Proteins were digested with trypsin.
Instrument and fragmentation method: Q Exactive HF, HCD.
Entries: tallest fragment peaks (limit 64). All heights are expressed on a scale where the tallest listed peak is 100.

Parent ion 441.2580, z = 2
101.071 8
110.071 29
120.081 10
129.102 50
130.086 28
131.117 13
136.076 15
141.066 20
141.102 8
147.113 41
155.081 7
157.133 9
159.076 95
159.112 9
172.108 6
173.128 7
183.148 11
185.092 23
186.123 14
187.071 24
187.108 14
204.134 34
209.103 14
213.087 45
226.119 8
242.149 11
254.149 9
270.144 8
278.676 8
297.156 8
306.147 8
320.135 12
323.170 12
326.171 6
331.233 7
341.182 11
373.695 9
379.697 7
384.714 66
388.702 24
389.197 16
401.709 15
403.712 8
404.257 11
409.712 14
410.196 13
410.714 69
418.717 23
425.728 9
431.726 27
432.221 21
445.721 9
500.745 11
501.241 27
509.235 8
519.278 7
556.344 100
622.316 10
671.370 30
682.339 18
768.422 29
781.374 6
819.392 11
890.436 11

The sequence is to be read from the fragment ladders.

Neutral precursor mass: 880.501 Da, from m/z 441.2580 at charge 2+.

Reading from the C-terminal end, the y series starts at water plus a proton (19.018):
y1 147.113: +128.095 = K
y3 331.233: +184.120 = a gap that could be A + L/I
y5 556.344: +225.111 = a gap that could be P + Q
y6 671.370: +115.026 = D
y7 768.422: +97.052 = P
Last y ion to MH+: 113.09 = L/I

The b series is read from the N-terminus and starts from a proton (1.007):
b ion 326.171: +325.164 = a gap that this step does not resolve
b ion 622.316: +296.145 = a gap that this step does not resolve
(MH+ - H2O) less the final b ion: 241.18 = a gap that could be K + L/I

From b 622.316, y 331.233 and the neutral mass: 71.03 = A
From b 622.316, y 147.113 and the neutral mass: 113.09 = L/I

What the steps support is LPD[225.111 Da]ALK; they leave the rest open. Leu and Ile weigh the same, so both are written L.

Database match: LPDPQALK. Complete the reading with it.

PQ accounts for the 225.111 gap (calc. 225.111).
Peptide mass: 880.502 Da (calculated).

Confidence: 99%
Peak assignments:
- imm(Q), 101.071
- y1-H2O, 129.102
- y1-NH3, 130.086
- y1, 147.113
- a2, 183.148
- y5++, 278.676
- internal-PQA, 297.156
- b3, 326.171
- y3, 331.233
- y7++, 384.714
- internal-PDPQA, 509.235
- y5, 556.344
- b6, 622.316
- y6, 671.370
- y7, 768.422